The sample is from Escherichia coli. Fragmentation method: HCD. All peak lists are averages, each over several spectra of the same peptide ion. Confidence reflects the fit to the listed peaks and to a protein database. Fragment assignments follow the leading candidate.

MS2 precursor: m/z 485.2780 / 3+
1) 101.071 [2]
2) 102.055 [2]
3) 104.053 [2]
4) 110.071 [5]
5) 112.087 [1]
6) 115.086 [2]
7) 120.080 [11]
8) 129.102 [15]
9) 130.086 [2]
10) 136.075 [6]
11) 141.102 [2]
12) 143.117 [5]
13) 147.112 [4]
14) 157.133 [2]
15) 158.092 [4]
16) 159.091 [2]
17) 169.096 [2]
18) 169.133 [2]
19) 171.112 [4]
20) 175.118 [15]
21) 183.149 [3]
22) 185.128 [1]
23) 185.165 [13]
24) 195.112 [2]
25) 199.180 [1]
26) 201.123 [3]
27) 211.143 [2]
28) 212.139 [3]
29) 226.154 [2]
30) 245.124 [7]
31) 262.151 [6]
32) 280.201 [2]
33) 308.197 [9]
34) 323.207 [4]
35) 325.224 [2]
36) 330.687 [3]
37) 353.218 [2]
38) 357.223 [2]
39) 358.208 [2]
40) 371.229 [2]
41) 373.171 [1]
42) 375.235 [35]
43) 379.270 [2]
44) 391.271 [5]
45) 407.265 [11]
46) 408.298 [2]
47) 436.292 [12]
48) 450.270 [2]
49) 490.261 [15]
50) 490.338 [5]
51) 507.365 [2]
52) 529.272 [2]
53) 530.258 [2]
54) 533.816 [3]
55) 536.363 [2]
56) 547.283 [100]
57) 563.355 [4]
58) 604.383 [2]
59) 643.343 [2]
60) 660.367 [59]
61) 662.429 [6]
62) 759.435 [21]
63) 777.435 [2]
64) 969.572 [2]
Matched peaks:
- y5, 547.283
- y6, 660.367
- y3, 375.235
- y7, 759.435
- y1, 175.118
- y4, 490.261
- internal KPPI, 436.292
- internal PPIV, 407.265
- internal PPI, 308.197
- y2-NH3, 245.124
- y2, 262.151
- internal IG-CO, 143.117
- internal IG, 171.112
- internal KPP, 323.207
- y1-NH3, 158.092
- internal IS, 201.123
- y6++, 330.687
- y10++, 533.816
- internal PI-CO, 183.149
- y5-NH3, 530.258
- y5-H2O, 529.272
- internal PI, 211.143
- y3-NH3, 358.208
- internal VKP, 325.224
- b7-NH3, 777.435
- y6-NH3, 643.343
- y3-H2O, 357.223
- y9, 969.572
- internal PP, 195.112
- internal KP, 226.154
- internal GDIS, 373.171
- Imm-R-NH3, 112.087
Suggested sequence: C(+57.02)VKPPIVIGDISR 99%
Modifications: carbamidomethylation on C1
Elemental formula: C64H112N18O18S
Residues the ladder does not order: C1-K3, P5-I6